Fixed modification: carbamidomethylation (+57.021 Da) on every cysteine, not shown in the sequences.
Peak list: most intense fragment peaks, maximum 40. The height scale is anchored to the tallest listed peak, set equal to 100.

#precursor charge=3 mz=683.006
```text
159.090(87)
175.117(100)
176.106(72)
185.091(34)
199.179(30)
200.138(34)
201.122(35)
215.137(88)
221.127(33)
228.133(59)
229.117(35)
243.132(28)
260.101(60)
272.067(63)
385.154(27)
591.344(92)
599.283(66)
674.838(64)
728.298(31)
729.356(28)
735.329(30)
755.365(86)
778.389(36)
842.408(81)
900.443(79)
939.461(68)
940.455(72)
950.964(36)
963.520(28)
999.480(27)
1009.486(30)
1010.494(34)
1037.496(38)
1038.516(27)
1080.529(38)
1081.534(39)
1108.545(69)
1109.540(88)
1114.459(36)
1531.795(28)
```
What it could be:
1) FTGWVDVPLAPSGVAESHR, carrying a sodium ion in place of a proton (+21.982 Da) at an undetermined site: low
Neutral mass: 2045.996 Da
Ions assigned:
```text
159.090(87) [Imm-W]
175.117(100) [y1]
176.106(72) [unknown]
185.091(34) [unknown]
199.179(30) [unknown]
200.138(34) [unknown]
201.122(35) [unknown]
215.137(88) [unknown]
221.127(33) [a2]
228.133(59) [int. GVA]
229.117(35) [unknown]
243.132(28) [unknown]
260.101(60) [unknown]
272.067(63) [unknown]
385.154(27) [unknown]
591.344(92) [unknown]
599.283(66) [y5]
674.838(64) [unknown]
728.298(31) [b6]
729.356(28) [unknown]
735.329(30) [unknown]
755.365(86) [y7]
778.389(36) [y15 2+]
842.408(81) [y8]
900.443(79) [unknown]
939.461(68) [y9]
940.455(72) [unknown]
950.964(36) [unknown]
963.520(28) [unknown]
999.480(27) [unknown]
1009.486(30) [unknown]
1010.494(34) [y10]
1037.496(38) [b9]
1038.516(27) [unknown]
1080.529(38) [unknown]
1081.534(39) [unknown]
1108.545(69) [b10]
1109.540(88) [b10 isotope]
1114.459(36) [unknown]
1531.795(28) [unknown]
```

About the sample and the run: For digestion, trypsin was used. The mass spectrometer was Q Exactive.